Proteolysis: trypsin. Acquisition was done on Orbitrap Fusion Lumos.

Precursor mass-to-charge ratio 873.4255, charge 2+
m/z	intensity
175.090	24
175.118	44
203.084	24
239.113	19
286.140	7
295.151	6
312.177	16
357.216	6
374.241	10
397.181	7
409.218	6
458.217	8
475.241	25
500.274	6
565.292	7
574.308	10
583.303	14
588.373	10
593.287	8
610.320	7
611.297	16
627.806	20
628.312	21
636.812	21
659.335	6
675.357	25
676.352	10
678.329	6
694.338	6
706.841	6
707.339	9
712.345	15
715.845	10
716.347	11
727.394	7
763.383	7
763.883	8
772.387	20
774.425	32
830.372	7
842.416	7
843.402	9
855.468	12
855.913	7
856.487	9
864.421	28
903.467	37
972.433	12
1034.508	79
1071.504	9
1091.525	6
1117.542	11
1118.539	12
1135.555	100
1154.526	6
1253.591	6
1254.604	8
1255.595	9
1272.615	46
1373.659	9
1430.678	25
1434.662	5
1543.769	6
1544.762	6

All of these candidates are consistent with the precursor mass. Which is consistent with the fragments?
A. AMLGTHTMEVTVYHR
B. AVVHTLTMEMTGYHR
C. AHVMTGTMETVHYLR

Which one? A, AMLGTHTMEVTVYHR. Matched b and y ions per candidate: 22 for A, 4 for B and 1 for C.

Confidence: high
Peaks accounted for: a2 175.090, y1 175.118, b2 203.084, int. TH 239.113, y2-NH3 295.151, y2 312.177, int. GTHT 397.181, int. LGTH 409.218, y3-NH3 458.217, y3 475.241, y4 574.308, a6 583.303, b6-H2O 593.287, b6 611.297, y10-H2O++ 627.806, y10-H2O++ isotope 628.312, y10++ 636.812, y5 675.357, y11-H2O++ 678.329, b7-H2O 694.338, y12-H2O++ 706.841, y12-NH3++ 707.339, b7 712.345, y12++ 715.845, y12++ isotope 716.347, y13-H2O++ 763.383, y13-H2O++ isotope 763.883, y13++ 772.387, y6 774.425, precursor-H2O++ 864.421, y7 903.467, b9 972.433, y8 1034.508, b10 1071.504, y9-H2O 1117.542, y9-NH3 1118.539, y9 1135.555, b11-H2O 1154.526, b12-H2O 1253.591, y10-H2O 1254.604, y10-NH3 1255.595, y10 1272.615, y11 1373.659, y12 1430.678, b13 1434.662, y13 1543.769, y13 isotope 1544.762